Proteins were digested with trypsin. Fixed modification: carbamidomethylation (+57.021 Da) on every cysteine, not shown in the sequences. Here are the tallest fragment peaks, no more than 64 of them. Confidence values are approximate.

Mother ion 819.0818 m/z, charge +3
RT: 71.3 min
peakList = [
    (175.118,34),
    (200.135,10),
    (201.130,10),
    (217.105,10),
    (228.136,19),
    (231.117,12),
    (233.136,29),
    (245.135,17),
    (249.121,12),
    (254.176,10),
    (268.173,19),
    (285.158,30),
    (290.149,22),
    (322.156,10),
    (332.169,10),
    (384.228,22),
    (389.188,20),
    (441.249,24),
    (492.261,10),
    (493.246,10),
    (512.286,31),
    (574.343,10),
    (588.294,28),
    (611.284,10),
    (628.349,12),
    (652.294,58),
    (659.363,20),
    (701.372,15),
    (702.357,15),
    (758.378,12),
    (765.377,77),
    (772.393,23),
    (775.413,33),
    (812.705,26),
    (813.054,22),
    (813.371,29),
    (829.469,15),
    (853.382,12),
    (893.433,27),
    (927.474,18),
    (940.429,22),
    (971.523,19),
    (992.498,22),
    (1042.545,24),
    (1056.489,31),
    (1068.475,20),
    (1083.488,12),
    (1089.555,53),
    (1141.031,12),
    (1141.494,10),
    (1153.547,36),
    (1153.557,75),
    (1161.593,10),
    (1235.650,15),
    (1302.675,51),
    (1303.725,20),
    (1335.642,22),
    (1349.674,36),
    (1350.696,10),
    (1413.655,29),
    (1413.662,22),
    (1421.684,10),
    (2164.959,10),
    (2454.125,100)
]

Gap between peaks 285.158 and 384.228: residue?
They sit 99.070 apart, and that matches valine (V) (residue mass 99.068).

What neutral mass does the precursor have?
The value is 2454.224 Da, the product of (m/z − 1.00728) and 3.

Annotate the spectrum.
175.118 y1, 228.136 b2, 285.158 b3, 322.156 y2, 384.228 b4, 441.249 internal PFPV, 492.261 y4, 512.286 internal PFPVA, 588.294 y5-CH4SO, 628.349 b6, 652.294 y5, 758.378 b7-NH3, 765.377 y6, 775.413 b7, 893.433 y7, 971.523 b9, 992.498 y8-CH4SO, 1056.489 y8, 1089.555 y9-CH4SO, 1153.547 y9, 1302.675 b12, 1349.674 y11-CH4SO, 1413.662 y11

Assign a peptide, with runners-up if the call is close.
NLGVFPFPVAPYPYQLCAVM(ox)R
ID confidence: confident
Other contenders: none found